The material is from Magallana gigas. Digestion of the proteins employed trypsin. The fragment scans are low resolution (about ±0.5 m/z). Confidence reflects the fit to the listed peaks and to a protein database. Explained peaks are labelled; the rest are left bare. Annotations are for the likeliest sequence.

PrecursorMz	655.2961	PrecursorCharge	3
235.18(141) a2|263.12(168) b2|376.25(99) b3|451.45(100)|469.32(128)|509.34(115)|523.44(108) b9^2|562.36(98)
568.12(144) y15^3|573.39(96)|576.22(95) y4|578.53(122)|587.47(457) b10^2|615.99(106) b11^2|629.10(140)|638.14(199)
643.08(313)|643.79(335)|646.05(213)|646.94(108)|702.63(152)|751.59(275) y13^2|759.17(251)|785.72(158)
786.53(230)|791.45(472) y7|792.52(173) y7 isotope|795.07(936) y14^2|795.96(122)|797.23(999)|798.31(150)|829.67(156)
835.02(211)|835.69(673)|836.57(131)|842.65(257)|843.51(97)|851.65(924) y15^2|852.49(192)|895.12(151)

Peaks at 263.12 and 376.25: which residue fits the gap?
It works out to 113.13, which fits leucine or isoleucine (L/I) (residue mass 113.08).

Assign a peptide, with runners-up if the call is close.
* DFLSGDHC[Carbamidomethyl]LQGGTGWWK | confident